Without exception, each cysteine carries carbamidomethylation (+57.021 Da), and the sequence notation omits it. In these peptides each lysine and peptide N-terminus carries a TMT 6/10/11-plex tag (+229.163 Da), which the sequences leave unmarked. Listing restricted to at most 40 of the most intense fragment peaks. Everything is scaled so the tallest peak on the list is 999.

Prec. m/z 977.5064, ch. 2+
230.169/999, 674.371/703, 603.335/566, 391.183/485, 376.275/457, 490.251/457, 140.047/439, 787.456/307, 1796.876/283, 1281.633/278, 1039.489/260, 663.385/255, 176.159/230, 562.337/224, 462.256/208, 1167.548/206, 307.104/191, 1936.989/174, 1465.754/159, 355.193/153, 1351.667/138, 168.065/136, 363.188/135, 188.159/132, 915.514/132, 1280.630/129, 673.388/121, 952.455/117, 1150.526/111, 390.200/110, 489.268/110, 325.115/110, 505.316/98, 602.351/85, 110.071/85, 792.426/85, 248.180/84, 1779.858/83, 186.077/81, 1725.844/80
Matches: no reliable match
Precursor neutral mass: 1952.998 Da

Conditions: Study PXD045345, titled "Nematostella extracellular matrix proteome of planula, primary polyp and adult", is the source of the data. The sample was obtained from Nematostella vectensis. Conditions of this sample: material: decellularized mesoglea (extracellular matrix). Digest: trypsin. Analysis was carried out on Q Exactive.